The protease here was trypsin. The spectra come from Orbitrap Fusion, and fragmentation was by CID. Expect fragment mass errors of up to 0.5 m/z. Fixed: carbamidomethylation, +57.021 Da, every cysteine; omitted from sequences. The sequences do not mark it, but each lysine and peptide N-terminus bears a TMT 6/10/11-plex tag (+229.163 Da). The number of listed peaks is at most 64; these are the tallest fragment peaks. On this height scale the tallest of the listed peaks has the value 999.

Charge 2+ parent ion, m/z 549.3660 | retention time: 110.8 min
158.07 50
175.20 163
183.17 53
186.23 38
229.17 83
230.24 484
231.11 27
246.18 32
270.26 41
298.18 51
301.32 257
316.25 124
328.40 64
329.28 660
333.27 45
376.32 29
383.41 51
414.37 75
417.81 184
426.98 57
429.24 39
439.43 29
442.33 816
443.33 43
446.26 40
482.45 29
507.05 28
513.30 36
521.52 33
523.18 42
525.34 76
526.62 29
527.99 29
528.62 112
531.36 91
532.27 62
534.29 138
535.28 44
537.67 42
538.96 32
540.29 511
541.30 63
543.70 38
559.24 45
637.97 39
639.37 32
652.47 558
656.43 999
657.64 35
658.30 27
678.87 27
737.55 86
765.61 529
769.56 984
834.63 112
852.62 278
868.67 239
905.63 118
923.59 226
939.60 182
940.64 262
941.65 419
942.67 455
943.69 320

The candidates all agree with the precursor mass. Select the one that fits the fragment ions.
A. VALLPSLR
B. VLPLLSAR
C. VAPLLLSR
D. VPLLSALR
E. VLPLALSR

Option: B; peptide: VLPLLSAR. For the b and y ions, the match counts are 5 for A, 15 for B, 5 for C, 8 for D and 11 for E.

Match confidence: 0.99
Fragment ions:
y1-NH3	158.07
y1	175.20
y2-NH3	229.17
y2	246.18
a1	301.32
y3-NH3	316.25
b1	329.28
y3	333.27
a2	414.37
y4-NH3	429.24
b2	442.33
b2 isotope	443.33
y4	446.26
b3-H2O	521.52
parent-H2O²⁺	540.29
y6-NH3	639.37
b4	652.47
y6	656.43
a5	737.55
b5	765.61
y7	769.56
b6-H2O	834.63
b6	852.62
b7-H2O	905.63
b7	923.59